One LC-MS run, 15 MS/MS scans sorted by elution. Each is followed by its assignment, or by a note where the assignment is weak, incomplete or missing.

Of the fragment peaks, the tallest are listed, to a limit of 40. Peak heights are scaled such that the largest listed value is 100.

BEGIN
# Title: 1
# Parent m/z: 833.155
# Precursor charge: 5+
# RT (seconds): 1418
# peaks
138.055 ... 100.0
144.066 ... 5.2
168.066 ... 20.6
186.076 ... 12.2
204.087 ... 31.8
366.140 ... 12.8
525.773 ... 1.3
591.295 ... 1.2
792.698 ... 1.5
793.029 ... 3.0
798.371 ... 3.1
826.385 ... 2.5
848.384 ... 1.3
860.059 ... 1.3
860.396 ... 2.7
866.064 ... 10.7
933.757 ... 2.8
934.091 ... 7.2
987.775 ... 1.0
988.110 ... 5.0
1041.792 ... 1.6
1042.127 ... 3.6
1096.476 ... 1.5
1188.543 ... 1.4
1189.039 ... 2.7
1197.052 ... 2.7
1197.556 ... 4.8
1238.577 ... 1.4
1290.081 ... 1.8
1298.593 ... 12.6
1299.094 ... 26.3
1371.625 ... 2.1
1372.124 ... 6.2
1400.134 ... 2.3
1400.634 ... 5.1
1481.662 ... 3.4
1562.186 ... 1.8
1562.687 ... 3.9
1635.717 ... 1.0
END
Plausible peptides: no peptide assigned

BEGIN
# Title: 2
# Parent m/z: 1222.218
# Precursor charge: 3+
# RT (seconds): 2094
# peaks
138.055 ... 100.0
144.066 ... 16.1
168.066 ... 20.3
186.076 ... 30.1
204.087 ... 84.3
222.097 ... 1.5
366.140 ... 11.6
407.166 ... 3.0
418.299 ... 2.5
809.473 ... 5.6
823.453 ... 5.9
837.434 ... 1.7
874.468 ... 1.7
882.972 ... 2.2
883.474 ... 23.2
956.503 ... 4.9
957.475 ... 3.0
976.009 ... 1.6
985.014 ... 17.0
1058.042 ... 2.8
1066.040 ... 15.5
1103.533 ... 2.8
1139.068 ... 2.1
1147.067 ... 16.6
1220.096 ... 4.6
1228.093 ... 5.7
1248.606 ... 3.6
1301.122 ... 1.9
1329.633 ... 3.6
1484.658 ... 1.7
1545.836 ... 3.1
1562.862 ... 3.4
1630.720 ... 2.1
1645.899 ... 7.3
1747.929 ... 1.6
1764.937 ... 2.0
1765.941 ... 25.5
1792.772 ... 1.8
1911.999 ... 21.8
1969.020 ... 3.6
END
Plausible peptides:
* [TMTpro]-LYLDHNNLTR, glycosylated (about 2102 Da of glycan, composition uncertain) 90%
Ions assigned:
HexNAc fragment	138.055
HexNAc fragment	144.066
HexNAc-2H2O	168.066
HexNAc-H2O	186.076
HexNAc	204.087
HexHexNAc	366.140
b1	418.299
b4	809.473
Y1++	883.474
Y1+Fuc++	956.503
Y2++	985.014
Y2+Fuc++	1058.042
Y3++	1066.040
Y4++	1147.067
Y5++	1228.093
Y0	1562.862
Y1	1765.941
Y1+Fuc	1911.999
Y2	1969.020

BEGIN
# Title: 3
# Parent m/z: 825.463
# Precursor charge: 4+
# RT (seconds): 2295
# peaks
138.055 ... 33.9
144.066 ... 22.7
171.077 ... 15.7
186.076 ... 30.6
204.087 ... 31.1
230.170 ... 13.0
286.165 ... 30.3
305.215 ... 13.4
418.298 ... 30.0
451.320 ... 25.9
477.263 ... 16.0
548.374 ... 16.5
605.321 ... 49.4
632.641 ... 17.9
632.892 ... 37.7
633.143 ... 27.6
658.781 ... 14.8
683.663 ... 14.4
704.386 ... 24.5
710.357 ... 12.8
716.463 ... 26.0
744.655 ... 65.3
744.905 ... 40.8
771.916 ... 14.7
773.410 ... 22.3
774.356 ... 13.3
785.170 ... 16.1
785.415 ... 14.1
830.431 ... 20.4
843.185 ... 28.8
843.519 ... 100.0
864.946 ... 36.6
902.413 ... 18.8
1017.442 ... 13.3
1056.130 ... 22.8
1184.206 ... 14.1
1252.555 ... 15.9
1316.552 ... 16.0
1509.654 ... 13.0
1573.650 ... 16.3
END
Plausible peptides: no peptide assigned

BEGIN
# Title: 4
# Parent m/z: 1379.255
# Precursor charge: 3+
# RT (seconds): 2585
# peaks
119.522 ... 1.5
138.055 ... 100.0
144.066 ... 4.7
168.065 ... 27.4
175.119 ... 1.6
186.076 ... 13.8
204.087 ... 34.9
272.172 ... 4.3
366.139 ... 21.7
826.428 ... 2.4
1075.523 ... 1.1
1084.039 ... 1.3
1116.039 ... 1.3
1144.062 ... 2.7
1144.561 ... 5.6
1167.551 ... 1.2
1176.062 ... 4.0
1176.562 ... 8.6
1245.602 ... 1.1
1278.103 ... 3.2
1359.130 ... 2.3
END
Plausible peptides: no reliable match

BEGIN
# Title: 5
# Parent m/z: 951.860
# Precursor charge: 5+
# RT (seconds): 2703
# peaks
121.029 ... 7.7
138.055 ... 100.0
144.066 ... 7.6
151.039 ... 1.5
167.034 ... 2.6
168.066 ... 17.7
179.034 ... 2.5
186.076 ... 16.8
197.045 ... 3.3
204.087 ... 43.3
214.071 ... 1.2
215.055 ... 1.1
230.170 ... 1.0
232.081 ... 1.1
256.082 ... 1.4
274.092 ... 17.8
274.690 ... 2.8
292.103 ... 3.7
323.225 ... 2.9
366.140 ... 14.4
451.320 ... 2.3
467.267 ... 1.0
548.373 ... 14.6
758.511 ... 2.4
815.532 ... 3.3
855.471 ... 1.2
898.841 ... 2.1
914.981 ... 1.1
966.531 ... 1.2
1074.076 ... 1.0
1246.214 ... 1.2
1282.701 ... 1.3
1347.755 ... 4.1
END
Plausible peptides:
* [TMTpro]-LHINHNNLTESVGPLPK[TMTpro] plus an N-glycan near 2264 Da; its composition is open 90%
Ions assigned:
HexNAc fragment	138.055
HexNAc fragment	144.066
HexNAc-2H2O	168.066
HexNAc-H2O	186.076
HexNAc	204.087
y2++	274.690
HexHexNAc	366.140
y1	451.320
y2	548.373
y4	758.511
y5	815.532
Y1+++	898.841
Y2+++	966.531
Y0++	1246.214
Y1++	1347.755

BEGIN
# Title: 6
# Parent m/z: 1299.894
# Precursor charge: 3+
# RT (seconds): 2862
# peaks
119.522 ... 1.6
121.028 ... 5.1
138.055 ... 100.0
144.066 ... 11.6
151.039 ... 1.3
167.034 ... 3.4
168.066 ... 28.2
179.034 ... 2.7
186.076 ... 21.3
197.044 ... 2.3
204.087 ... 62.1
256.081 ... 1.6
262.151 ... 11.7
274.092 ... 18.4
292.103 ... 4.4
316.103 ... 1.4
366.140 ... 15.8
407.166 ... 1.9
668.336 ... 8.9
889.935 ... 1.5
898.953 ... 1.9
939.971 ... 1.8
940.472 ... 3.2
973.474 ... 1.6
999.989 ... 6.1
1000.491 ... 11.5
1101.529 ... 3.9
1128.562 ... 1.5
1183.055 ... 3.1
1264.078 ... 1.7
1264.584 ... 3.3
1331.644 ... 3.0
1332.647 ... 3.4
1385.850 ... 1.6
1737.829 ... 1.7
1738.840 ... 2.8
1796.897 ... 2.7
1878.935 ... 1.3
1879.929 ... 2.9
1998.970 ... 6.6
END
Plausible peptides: no peptide assigned

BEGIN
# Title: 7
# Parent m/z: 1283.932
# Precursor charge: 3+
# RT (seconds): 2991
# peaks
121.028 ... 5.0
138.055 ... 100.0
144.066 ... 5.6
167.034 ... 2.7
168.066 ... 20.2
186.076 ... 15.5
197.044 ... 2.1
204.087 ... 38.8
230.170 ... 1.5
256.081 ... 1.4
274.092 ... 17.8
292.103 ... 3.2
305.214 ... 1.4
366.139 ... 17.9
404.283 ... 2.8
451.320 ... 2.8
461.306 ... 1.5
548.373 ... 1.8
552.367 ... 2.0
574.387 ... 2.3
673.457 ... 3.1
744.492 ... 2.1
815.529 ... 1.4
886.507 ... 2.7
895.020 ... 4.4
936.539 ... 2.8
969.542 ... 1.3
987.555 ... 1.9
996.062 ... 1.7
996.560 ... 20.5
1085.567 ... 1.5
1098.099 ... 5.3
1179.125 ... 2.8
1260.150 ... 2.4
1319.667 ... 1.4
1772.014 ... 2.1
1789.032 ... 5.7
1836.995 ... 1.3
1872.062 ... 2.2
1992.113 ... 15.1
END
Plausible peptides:
* [TMTpro]-VGLVAYSN[Glycan:HexNAc4Hex5Fuc1NeuAc1]ETK[TMTpro] with an M+1 precursor 90%
Ions assigned:
HexNAc fragment	138.055
HexNAc fragment	144.066
HexNAc-2H2O	168.066
HexNAc-H2O	186.076
HexNAc	204.087
NeuAc-H2O	274.092
NeuAc	292.103
tag ion	305.214
HexHexNAc	366.139
b1	404.283
y1	451.320
b2	461.306
y2	552.367
b3	574.387
b4	673.457
b5	744.492
Y0++	895.020
Y1++	996.560
Y2++	1098.099
Y3++	1179.125
Y4++	1260.150
Y0	1789.032
Y1	1992.113

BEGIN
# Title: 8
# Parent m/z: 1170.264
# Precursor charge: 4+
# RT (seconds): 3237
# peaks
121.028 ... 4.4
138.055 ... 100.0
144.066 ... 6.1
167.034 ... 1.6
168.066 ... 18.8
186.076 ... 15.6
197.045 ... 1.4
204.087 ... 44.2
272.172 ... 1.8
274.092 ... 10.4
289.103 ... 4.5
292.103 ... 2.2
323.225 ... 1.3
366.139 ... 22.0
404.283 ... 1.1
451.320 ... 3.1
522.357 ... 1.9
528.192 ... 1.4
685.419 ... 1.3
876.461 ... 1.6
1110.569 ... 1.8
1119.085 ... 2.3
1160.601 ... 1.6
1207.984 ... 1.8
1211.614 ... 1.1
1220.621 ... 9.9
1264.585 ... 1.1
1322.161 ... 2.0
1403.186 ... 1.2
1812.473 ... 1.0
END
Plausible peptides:
* [TMTpro]-VDLEDFEN[Glycan:HexNAc5Hex7NeuAc1]NTAYAK[TMTpro] 90%
Ions assigned:
HexNAc fragment	138.055
HexNAc fragment	144.066
HexNAc-2H2O	168.066
HexNAc-H2O	186.076
HexNAc	204.087
NeuAc-H2O	274.092
NeuAc	292.103
HexHexNAc	366.139
b1	404.283
y1	451.320
y2	522.357
Hex2HexNAc	528.192
y3	685.419
b5	876.461
Y0++	1119.085
Y1++	1220.621
Y2++	1322.161
Y3++	1403.186

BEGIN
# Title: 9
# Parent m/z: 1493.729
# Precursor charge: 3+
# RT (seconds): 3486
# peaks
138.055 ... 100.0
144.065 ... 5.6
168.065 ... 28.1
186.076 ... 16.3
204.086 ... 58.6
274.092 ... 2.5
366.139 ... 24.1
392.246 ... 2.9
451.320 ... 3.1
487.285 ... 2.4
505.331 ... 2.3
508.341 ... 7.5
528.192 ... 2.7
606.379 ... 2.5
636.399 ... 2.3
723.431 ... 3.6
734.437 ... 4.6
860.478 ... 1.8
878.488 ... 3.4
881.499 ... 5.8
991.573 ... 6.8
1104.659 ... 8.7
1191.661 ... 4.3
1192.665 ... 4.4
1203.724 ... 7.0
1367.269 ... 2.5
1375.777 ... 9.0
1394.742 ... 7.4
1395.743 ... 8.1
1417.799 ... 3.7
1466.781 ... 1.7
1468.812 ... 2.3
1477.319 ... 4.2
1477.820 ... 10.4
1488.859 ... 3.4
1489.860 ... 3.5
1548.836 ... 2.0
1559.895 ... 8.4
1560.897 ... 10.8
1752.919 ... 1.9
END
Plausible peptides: unknown

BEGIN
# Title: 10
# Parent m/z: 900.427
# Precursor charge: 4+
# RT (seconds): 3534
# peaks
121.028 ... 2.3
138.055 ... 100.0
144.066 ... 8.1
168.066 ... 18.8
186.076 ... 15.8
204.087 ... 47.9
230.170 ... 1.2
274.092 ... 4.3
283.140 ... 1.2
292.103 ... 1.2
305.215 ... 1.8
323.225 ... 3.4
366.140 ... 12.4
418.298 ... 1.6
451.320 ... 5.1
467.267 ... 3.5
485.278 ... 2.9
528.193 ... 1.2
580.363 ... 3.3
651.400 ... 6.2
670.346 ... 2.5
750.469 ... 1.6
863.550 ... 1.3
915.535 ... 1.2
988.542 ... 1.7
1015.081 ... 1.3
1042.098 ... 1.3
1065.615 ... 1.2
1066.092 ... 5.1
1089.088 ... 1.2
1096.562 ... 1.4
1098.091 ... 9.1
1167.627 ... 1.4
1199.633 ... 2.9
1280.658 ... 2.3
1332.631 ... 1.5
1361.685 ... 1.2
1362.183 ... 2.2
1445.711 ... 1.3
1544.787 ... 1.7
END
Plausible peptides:
* [TMTpro]-NM[Oxidation]TLFSDLVAEK[TMTpro] plus an N-glycan near 1607 Da; its composition is open 90%
Ions assigned:
HexNAc fragment	138.055
HexNAc fragment	144.066
HexNAc-2H2O	168.066
HexNAc-H2O	186.076
HexNAc	204.087
tag ion	305.215
HexHexNAc	366.140
y1	451.320
Hex2HexNAc	528.193
y2	580.363
y3	651.400
y4	750.469
y5	863.550
y7	1065.615
Y1++	1098.091
Y2++	1199.633
Y3++	1280.658
Y4++	1361.685
Y4++ iso1	1362.183

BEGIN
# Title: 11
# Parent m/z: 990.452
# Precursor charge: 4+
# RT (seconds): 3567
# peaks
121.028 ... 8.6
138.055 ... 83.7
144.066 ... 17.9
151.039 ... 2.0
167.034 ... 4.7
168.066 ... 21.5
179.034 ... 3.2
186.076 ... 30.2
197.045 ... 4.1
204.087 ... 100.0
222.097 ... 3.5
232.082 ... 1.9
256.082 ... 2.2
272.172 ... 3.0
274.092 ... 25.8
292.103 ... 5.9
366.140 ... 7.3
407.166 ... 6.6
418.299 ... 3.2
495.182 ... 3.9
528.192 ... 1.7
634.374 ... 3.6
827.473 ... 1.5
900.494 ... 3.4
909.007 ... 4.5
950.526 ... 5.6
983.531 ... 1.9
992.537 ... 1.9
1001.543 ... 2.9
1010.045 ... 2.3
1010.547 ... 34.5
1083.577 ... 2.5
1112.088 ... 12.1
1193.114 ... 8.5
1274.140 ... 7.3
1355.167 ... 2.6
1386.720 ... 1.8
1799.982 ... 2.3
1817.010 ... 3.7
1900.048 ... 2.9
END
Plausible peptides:
* [TMTpro]-ITDIEN[Glycan:HexNAc6Hex3Fuc1NeuAc1]GSLANIPR 90%
Ions assigned:
HexNAc fragment	138.055
HexNAc fragment	144.066
HexNAc-2H2O	168.066
HexNAc-H2O	186.076
HexNAc	204.087
y2	272.172
NeuAc-H2O	274.092
NeuAc	292.103
HexHexNAc	366.140
b1	418.299
Hex2HexNAc	528.192
b3	634.374
y8	827.473
Y0++	909.007
Y1++	1010.547
Y1+Fuc++	1083.577
Y2++	1112.088
Y3++	1193.114
Y4++	1274.140
Y5++	1355.167
Y0	1817.010

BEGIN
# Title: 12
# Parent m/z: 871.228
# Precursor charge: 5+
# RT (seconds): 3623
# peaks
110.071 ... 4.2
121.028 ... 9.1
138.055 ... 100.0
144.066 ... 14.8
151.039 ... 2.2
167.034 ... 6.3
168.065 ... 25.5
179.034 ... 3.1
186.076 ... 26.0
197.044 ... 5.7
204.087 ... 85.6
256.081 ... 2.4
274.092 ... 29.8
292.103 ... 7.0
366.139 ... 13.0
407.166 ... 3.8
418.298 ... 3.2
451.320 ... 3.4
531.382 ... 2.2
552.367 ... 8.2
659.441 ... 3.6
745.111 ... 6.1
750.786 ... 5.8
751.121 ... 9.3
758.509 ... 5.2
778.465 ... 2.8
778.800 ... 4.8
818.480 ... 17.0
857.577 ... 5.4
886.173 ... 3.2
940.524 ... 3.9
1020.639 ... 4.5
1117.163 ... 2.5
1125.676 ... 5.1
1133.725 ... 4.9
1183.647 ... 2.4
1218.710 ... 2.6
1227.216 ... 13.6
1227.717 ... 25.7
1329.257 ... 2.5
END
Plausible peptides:
* [TMTpro]-LLQVVYLHSNNITK[TMTpro], glycosylated (about 2102 Da of glycan, composition uncertain) 90%
Ions assigned:
immonium H	110.071
HexNAc fragment	138.055
HexNAc fragment	144.066
HexNAc-2H2O	168.065
HexNAc-H2O	186.076
HexNAc	204.087
HexHexNAc	366.139
b1	418.298
y1	451.320
b2	531.382
y2	552.367
b3	659.441
Y0+++	750.786
Y0+++ iso1	751.121
b4	758.509
Y1+++	818.480
b5	857.577
Y2+++	886.173
b6	1020.639
Y0++	1125.676
b7	1133.725
Y1++	1227.216
Y1++ iso1	1227.717

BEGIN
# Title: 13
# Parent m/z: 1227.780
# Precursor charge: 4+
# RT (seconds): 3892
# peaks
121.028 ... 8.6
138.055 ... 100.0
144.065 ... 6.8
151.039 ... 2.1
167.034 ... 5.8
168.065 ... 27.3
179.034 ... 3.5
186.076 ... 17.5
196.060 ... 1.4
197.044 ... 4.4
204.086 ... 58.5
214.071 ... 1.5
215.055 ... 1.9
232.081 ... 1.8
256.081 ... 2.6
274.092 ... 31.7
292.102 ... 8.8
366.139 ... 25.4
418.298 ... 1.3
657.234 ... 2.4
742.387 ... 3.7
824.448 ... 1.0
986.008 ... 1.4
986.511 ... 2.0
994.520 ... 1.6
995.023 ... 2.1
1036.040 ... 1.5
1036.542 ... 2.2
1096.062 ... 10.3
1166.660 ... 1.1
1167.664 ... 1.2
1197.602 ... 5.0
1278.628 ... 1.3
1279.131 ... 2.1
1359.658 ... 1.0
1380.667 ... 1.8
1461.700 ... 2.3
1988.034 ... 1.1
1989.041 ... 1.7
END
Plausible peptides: no reliable match

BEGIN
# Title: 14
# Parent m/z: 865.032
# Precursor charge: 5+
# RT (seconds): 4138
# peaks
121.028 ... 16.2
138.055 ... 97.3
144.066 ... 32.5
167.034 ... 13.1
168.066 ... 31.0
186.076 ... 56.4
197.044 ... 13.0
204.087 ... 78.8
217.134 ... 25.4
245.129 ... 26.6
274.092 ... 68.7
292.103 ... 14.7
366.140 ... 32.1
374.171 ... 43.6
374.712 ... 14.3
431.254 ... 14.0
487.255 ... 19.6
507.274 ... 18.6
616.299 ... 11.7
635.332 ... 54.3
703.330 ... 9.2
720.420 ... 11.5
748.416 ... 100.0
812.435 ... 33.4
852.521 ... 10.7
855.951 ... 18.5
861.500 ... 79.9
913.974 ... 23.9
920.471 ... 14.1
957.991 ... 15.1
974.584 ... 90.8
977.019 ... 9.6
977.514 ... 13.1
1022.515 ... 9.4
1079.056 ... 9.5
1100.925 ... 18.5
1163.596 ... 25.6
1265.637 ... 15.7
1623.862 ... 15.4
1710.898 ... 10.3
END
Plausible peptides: unidentified

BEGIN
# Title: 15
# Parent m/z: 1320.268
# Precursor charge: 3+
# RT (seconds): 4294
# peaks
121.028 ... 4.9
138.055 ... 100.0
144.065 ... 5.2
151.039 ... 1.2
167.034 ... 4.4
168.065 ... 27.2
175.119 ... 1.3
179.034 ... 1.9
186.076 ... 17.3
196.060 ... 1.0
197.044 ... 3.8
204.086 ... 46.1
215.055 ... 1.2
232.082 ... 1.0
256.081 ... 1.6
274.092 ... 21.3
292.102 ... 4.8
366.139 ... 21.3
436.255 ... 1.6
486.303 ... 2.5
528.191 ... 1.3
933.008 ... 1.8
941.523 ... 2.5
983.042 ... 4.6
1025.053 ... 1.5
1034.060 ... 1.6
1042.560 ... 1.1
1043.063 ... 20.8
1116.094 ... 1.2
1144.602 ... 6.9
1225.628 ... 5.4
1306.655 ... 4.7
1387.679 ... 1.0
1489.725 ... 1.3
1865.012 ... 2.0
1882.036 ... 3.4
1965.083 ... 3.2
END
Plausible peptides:
* [TMTpro]-MIENGSLSFLPTLR, glycosylated (about 2077 Da of glycan, composition uncertain) 90%
Ions assigned:
HexNAc fragment	138.055
HexNAc fragment	144.065
HexNAc-2H2O	168.065
y1	175.119
HexNAc-H2O	186.076
HexNAc	204.086
HexHexNAc	366.139
b1	436.255
y4	486.303
Hex2HexNAc	528.191
Y0++	941.523
Y1++	1043.063
Y1+Fuc++	1116.094
Y2++	1144.602
Y3++	1225.628
Y4++	1306.655
Y5++	1387.679
Y0	1882.036

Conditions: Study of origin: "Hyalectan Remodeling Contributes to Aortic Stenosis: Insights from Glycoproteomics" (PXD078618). The sample is from Homo sapiens. Protein cleavage by trypsin. The spectra come from Orbitrap Ascend, and fragmentation was by HCD.